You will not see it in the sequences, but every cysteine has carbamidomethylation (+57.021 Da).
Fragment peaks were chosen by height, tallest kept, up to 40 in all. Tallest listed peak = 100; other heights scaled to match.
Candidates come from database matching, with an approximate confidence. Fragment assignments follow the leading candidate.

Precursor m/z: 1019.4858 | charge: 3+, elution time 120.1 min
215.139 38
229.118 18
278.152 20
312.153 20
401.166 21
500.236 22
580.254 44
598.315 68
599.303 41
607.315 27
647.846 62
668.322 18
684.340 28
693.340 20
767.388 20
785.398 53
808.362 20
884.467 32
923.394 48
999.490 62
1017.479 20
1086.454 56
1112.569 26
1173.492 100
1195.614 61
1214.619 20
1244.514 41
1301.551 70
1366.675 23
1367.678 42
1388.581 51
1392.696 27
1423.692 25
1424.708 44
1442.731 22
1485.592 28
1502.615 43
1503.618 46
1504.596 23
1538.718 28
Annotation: 1173.492 (y10) | 1301.551 (y12) | 999.490 (b10) | 1195.614 (b12-H2O) | 1086.454 (y9) | 785.398 (b8) | 1388.581 (y13) | 923.394 (y8) | 1503.618 (y14 isotope) | 580.254 (y5) | 1502.615 (y14) | 1244.514 (y11) | 599.303 (b6) | 215.139 (int. LT) | 884.467 (b9) | 1485.592 (y14-NH3) | 1112.569 (b11) | 500.236 (b5) | 401.166 (int. PTSD) | 278.152 (y2) | 808.362 (y7) | 767.388 (b8-H2O) | 693.340 (y6) | 229.118 (int. DL) | 668.322 (b7-H2O)
Peptide call: VPTSDVSVVDLTVELNSGASYDDICAAMK [confident, 99%]
Modifications: only the fixed ones; Monoisotopic mass: 3055.4366 Da; Matched intensity: 68%; Cleavages seen: 17 of 28; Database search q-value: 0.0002; Protein match: Glyceraldehyde-3-phosphate dehydrogenase (gap, A0A9E4N6D2)

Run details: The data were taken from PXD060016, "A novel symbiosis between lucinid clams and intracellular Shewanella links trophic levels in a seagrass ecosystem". Recorded for this sample: organism: Loripes orbiculatus with symbionts (Candidatus Thiodiazotropha taylori, Shewanella sp.); material: gill tissue; setting: intertidal seagrass sediment. Proteins were proteolysed with trypsin. Instrument: Q Exactive HF; fragmentation: HCD.